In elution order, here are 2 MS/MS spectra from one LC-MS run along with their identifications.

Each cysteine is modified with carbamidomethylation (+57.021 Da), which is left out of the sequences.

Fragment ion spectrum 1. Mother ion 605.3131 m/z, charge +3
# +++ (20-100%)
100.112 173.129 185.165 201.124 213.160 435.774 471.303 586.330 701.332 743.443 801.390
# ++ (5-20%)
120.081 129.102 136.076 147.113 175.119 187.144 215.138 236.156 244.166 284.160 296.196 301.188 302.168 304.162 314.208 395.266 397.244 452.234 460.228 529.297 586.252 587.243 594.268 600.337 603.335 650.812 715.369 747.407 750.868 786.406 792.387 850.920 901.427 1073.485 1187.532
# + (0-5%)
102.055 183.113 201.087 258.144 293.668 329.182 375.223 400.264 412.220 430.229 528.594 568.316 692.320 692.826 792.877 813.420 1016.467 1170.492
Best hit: IVTVTINGDDAEN[Deamidated]ARPK
Conf.: 99%
What each peak is: 147.11 is y(1) +K; 244.17 is y(2) +P; 400.26 is y(3) +R; 471.30 is y(4) +A; 236.16 is y(4)++; 586.33 is y(5) +N[Deamidated]; 293.67 is y(5)++; 715.37 is y(6) +E; 786.41 is y(7) +A; 901.43 is y(8) +D; 1016.47 is y(9) +D; 1073.49 is y(10) +G; 1187.53 is y(11) +N; 594.27 is y(11)++; 650.81 is y(12)++ +I; 701.33 is y(13)++ +T; 750.87 is y(14)++ +V; 801.39 is y(15)++ +T; 850.92 is y(16)++ +V; 213.16 is b(2) +IV; 314.21 is b(3) +T; 129.10 is y(1)-H2O; 1170.49 is y(11)-NH3; 692.32 is y(13)-H2O++; 692.83 is y(13)-NH3++; 792.39 is y(15)-H2O++; 792.88 is y(15)-NH3++; 296.20 is b(3)-H2O; 395.27 is b(4)-H2O; 185.17 is a(2); 173.13 is VT-CO internal; 183.11 is VT-H2O internal; 187.14 is TI-CO internal; 201.09 is AE internal; 201.12 is VT internal; 215.14 is TI internal; 284.16 is TVT-H2O internal; 302.17 is TVT internal; 329.18 is TIN internal; 102.06 is immonium E

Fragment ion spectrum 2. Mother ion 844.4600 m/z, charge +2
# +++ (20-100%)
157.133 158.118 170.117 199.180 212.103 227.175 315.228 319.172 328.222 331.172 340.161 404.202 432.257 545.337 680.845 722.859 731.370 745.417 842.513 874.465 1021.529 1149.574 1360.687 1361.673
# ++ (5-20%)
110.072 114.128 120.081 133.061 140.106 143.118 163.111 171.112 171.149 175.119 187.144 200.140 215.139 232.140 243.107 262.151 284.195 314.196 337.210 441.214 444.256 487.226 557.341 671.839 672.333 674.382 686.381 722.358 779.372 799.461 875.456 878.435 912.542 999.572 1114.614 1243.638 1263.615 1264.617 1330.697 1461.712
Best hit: IITPNQFEAELLSGR
Conf.: 90%
What each peak is: 175.12 is y(1) +R; 232.14 is y(2) +G; 319.17 is y(3) +S; 432.26 is y(4) +L; 545.34 is y(5) +L; 674.38 is y(6) +E; 745.42 is y(7) +A; 874.47 is y(8) +E; 1021.53 is y(9) +F; 1149.57 is y(10) +Q; 1263.62 is y(11) +N; 1360.69 is y(12) +P; 680.85 is y(12)++; 1461.71 is y(13) +T; 731.37 is y(13)++; 227.18 is b(2) +II; 328.22 is b(3) +T; 671.84 is y(12)-H2O++; 672.33 is y(12)-NH3++; 722.36 is y(13)-H2O++; 722.86 is y(13)-NH3++; 199.18 is a(2); 187.14 is IT-CO internal; 212.10 is PN internal; 215.14 is IT internal; 243.11 is NQ internal; 340.16 is PNQ internal; 487.23 is PNQF internal; 120.08 is immonium F

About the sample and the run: This one is from Homo sapiens. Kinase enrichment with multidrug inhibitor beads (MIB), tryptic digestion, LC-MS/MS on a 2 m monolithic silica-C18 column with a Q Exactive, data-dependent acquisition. Spectra were acquired by HCD fragmentation.